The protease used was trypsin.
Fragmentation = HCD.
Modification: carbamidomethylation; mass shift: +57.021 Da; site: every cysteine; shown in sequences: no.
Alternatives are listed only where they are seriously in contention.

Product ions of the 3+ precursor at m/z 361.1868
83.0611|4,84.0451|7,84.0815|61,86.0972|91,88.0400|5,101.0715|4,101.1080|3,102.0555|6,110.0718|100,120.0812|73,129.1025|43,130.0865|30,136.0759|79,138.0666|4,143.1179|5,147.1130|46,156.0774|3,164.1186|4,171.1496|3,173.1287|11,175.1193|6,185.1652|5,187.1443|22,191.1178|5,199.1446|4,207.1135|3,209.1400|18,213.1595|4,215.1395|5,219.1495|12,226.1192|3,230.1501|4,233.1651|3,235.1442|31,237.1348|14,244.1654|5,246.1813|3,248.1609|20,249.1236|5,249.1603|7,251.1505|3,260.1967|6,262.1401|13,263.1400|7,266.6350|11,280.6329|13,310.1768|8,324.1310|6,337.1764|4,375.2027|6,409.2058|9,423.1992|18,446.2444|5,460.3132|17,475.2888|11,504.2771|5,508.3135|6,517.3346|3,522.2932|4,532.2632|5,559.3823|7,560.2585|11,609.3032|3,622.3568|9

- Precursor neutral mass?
  Applying (m/z − 1.00728) × 3 yields 1080.539 Da.

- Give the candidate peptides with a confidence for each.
  HVADHLFDK (confidence 99%)

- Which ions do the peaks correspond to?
  84.0815 [K-NH3 immonium] | 86.0972 [L/I immonium] | 88.0400 [D immonium] | 101.1080 [K immonium] | 110.0718 [H immonium] | 120.0812 [F immonium] | 129.1025 [y1-H2O] | 130.0865 [y1-NH3] | 147.1130 [y1] | 209.1400 [a2] | 237.1348 [b2] | 251.1505 [internal HL] | 262.1401 [y2] | 280.6329 [b5++] | 324.1310 [internal ADH] | 337.1764 [b6++] | 409.2058 [y3] | 423.1992 [b4] | 504.2771 [y4-H2O] | 522.2932 [y4] | 532.2632 [a5] | 560.2585 [b5]